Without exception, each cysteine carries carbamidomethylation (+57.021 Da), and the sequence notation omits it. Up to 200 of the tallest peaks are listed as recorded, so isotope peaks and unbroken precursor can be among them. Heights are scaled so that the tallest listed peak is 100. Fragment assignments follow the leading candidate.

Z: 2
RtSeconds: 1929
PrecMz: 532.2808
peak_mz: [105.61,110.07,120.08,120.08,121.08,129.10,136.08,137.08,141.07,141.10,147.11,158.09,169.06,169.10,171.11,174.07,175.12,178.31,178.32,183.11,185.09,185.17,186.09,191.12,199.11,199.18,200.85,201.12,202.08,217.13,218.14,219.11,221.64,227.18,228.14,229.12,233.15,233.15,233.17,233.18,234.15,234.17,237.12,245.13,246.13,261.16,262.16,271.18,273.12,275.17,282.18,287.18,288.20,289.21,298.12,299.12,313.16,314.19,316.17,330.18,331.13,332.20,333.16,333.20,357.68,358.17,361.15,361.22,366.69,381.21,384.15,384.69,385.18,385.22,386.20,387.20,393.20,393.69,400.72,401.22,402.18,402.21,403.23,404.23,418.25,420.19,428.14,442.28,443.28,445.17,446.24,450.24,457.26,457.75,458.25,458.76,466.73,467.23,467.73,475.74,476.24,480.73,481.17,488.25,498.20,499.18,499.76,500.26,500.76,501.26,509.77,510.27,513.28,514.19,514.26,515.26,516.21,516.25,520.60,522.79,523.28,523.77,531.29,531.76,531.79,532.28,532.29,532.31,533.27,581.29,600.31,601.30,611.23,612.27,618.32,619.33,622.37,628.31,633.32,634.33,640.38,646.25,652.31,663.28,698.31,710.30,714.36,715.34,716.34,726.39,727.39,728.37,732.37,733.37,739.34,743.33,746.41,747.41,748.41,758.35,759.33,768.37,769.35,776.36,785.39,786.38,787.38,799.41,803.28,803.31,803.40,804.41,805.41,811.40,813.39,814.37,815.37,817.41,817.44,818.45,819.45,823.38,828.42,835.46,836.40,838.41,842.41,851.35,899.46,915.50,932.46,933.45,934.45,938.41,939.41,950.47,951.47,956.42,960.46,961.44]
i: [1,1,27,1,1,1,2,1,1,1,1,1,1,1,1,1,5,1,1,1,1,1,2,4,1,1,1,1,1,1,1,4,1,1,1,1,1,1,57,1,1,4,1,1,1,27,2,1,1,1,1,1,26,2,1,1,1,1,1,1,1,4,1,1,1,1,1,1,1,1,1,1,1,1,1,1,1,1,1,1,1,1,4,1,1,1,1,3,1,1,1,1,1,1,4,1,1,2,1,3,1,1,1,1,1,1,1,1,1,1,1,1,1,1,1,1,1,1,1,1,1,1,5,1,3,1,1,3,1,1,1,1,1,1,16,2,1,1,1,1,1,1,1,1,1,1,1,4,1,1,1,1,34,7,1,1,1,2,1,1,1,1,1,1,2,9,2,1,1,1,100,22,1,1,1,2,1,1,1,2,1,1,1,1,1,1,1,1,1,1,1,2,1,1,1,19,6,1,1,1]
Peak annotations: 175.12 y1, 288.20 y2, 403.23 y3, 618.32 y5, 732.37 y6, 366.69 y6++, 803.40 y7, 402.21 y7++, 950.47 y8, 475.74 y8++, 261.16 b2, 332.20 b3, 446.24 b4, 776.36 b7, 158.09 y1-NH3, 271.18 y2-NH3, 385.22 y3-H2O, 386.20 y3-NH3, 513.28 y4-H2O, 514.26 y4-NH3, 600.31 y5-H2O, 601.30 y5-NH3, 714.36 y6-H2O, 715.34 y6-NH3, 357.68 y6-H2O++, 358.17 y6-NH3++, 785.39 y7-H2O, 786.38 y7-NH3, 393.20 y7-H2O++, 393.69 y7-NH3++, 932.46 y8-H2O, 933.45 y8-NH3, 466.73 y8-H2O++, 467.23 y8-NH3++, 314.19 b3-H2O, 516.25 b5-NH3, 758.35 b7-H2O, 759.33 b7-NH3, 233.17 a2, 418.25 a4, 523.28 parent-H2O++, 523.77 parent-NH3++, 532.28 parent++, 186.09 internal AN, 191.12 internal FA-CO, 201.12 internal DI-CO, 202.08 internal NS, 219.11 internal FA, 229.12 internal DI, 273.12 internal ANS, 331.13 internal SQD, 333.16 internal FAN, 420.19 internal FANS, 445.17 internal NSQD, 120.08 imm. F, 121.08 imm. F isotope, 234.17 a2 isotope, 262.16 b2 isotope, 289.21 y2 isotope, 333.20 b3 isotope, 404.23 y3 isotope, 467.73 y8-NH3++ isotope, 476.24 y8++ isotope, 515.26 y4-NH3 isotope, 619.33 y5 isotope, 716.34 y6-NH3 isotope, 733.37 y6 isotope, 787.38 y7-NH3 isotope, 804.41 y7 isotope, 805.41 y7 2nd isotope, 934.45 y8-NH3 isotope, 951.47 y8 isotope
Potential peptides:
1. LFANSQDIR (99%)
Modifications: none
Formula: C46H74N14O15
Precursor mass error: +1.2 ppm
Matched intensity: 84%
Cleavages seen: 7 of 8
Species: Homo sapiens
Termini: one end was not made by the enzyme

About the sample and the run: The material is from Homo sapiens. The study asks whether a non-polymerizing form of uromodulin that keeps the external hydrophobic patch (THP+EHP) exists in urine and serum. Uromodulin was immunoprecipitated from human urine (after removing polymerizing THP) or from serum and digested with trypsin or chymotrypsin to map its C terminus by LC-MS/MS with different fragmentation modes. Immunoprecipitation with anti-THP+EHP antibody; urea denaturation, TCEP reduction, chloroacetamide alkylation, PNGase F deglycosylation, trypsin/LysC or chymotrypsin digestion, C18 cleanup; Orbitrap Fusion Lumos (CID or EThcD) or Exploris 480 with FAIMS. The sample: method: Orbitrap Fusion Lumos, trypsin digest, EThcD. For digestion, trypsin was used. The method of fragmentation was HCD.